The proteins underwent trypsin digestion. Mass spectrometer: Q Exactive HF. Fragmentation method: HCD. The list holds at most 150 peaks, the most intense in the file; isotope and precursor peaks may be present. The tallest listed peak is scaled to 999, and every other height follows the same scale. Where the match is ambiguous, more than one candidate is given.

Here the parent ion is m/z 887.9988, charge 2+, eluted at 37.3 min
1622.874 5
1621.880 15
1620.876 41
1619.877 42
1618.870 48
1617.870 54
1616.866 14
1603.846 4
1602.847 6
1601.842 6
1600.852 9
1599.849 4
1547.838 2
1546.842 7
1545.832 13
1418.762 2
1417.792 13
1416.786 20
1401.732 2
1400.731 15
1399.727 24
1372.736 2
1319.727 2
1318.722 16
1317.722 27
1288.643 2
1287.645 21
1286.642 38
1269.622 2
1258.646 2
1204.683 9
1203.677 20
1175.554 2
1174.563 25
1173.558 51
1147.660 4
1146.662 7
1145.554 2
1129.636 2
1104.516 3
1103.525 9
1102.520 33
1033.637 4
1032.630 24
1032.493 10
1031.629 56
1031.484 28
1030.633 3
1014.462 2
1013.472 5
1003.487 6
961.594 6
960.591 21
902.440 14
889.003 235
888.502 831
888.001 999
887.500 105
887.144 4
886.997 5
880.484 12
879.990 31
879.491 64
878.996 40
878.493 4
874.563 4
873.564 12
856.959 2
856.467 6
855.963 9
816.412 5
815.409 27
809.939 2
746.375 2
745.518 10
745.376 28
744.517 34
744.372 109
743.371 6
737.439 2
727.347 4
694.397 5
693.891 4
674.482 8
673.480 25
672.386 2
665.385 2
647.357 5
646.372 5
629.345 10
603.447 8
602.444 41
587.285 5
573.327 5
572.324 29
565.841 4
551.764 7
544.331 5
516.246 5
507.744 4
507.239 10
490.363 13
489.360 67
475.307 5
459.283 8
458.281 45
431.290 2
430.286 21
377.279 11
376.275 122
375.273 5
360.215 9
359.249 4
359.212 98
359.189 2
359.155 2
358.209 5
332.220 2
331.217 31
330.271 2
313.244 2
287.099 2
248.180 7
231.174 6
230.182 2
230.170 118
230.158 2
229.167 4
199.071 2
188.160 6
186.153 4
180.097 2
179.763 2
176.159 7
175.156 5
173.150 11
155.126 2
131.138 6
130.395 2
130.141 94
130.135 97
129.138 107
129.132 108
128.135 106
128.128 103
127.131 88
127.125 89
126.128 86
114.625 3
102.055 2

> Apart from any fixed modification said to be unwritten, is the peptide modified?
Yes, namely a TMT 6/10/11-plex tag on the N-terminus and a TMT 6/10/11-plex tag on K13.

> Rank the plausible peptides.
(tmt)-EVNGDASEAALLK(tmt) (99%)

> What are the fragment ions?
376.275 y1, 489.360 y2, 602.444 y3, 673.480 y4, 744.517 y5, 873.564 y6, 960.591 y7, 1031.629 y8, 1146.662 y9, 1203.677 y10, 1317.722 y11, 1416.786 y12, 359.212 b1, 458.281 b2, 572.324 b3, 629.345 b4, 744.372 b5, 815.409 b6, 902.440 b7, 1031.484 b8, 1102.520 b9, 1173.558 b10, 1286.642 b11, 1399.727 b12, 359.249 y1-NH3, 1129.636 y9-NH3, 727.347 b5-NH3, 1013.472 b8-H2O, 1014.462 b8-NH3, 1269.622 b11-NH3, 331.217 a1, 430.286 a2, 544.331 a3, 1003.487 a8, 1258.646 a11, 878.996 precursor-H2O^2, 879.491 precursor-NH3^2, 888.001 precursor^2, 287.099 int(NGD), 359.155 int(ASEA), 102.055 imm. E, 230.170 intact tag, 126.128 tag reporter, 127.125 tag reporter, 127.131 tag reporter, 128.128 tag reporter, 128.135 tag reporter, 129.132 tag reporter, 129.138 tag reporter, 130.135 tag reporter, 130.141 tag reporter, 131.138 tag reporter, 231.174 intact tag 13C, 332.220 a1 13C, 360.215 b1 13C, 377.279 y1 13C, 431.290 a2 13C, 459.283 b2 13C, 490.363 y2 13C, 573.327 b3 13C, 603.447 y3 13C, 674.482 y4 13C, 745.376 b5 13C, 745.518 y5 13C, 746.375 b5 13C2, 816.412 b6 13C, 874.563 y6 13C, 879.990 precursor-NH3^2 13C, 880.484 precursor-NH3^2 13C2, 888.502 precursor^2 13C, 889.003 precursor^2 13C2, 961.594 y7 13C, 1032.493 b8 13C, 1032.630 y8 13C, 1033.637 y8 13C2, 1103.525 b9 13C, 1147.660 y9 13C, 1174.563 b10 13C, 1204.683 y10 13C, 1287.645 b11 13C, 1288.643 b11 13C2, 1318.722 y11 13C, 1319.727 y11 13C2, 1400.731 b12 13C, 1401.732 b12 13C2, 1417.792 y12 13C

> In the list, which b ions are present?
b1, b2, b3, b4, b5, b6, b7, b8, b9, b10, b11 and b12.